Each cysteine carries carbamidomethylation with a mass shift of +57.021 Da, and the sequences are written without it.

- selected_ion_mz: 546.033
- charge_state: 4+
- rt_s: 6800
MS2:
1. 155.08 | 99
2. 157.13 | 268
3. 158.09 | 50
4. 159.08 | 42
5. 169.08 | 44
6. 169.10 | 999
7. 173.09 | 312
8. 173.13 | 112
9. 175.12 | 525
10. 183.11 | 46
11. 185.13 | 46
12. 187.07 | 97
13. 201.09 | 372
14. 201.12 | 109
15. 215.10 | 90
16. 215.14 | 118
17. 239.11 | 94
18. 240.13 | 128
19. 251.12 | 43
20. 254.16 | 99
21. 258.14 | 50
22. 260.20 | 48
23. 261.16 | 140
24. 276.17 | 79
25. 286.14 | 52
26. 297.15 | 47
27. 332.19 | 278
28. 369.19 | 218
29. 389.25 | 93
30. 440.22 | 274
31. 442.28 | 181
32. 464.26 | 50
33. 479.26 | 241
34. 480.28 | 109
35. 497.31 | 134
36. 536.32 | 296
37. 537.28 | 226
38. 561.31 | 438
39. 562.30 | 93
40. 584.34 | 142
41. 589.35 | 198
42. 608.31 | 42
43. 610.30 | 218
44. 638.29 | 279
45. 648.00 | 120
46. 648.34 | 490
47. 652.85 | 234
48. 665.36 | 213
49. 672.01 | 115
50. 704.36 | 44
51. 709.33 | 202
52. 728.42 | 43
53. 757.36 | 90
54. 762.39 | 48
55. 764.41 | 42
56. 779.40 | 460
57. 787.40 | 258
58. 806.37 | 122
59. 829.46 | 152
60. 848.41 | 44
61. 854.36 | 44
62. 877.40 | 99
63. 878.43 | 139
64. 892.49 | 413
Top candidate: APAPRDPGDSEELTRFPGLR (fairly high)
Modified residues: none
Calculated monoisotopic mass: 2180.0974 Da
Explained intensity: 36%
From protein: Uncharacterized protein C1orf198 (C1orf198, Q9H425)
Location: 79-98
Organism: Homo sapiens
Measured neutral mass: 2180.103 Da
Order taken from the database: A1-P2, P4-D6, P7-G8, S10-R15, P17-L19
What each peak is: y1-NH3 at 158.09, b2 at 169.10, y1 at 175.12, b3 at 240.13, int(PRD) at 369.19, int(APRD) at 440.22, y4 at 442.28, int(PAPRD) at 537.28, y5 at 589.35, b6 at 608.31, int(PRDPGD) at 638.29, y17+++ at 648.00, y11++ at 652.85, y6-NH3 at 728.42, b8 at 762.39, y14++ at 787.40, y7-NH3 at 829.46

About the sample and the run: The sample under study is from Homo sapiens. Experimental condition: material: cell line; strain: COV318. The proteins were cleaved with trypsin. MS2 fragmentation method: HCD.